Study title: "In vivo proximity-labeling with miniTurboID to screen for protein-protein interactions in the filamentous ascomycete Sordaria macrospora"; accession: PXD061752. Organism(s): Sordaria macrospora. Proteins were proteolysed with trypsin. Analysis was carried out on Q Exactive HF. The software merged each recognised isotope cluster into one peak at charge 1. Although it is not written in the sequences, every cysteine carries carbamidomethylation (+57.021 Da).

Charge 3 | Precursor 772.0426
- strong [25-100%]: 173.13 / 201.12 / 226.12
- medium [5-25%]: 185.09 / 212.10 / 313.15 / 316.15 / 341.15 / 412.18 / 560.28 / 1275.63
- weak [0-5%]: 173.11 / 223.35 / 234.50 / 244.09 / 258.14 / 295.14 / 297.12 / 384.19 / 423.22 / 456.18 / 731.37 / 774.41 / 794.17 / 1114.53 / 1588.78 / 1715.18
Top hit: TVDPQDAPNTPQEFTIHFEK
P(correct): 90%
Next best: none close
PTMs: none
Elemental formula: C103H152N26O35
Precursor error: +6.3 ppm
Intensity explained: 88%
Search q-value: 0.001
Protein: Argininosuccinate synthase (SMACR_05724, A0A8S9A3T6)
Residues whose order the peaks leave open: T1-V2, P4-T10, P11-F14, T15-I16, F18-K20
Assigned peaks:
173.13 → a2
201.12 → b2
212.10 → int. PN
226.12 → int. PQ
244.09 → int. QD
258.14 → y2-H2O
295.14 → int. PNT-H2O
313.15 → int. PNT
316.15 → b3
341.15 → int. DPQ
384.19 → int. APNT
412.18 → int. PQDA
423.22 → y3
560.28 → y4
774.41 → y6
1275.63 → y10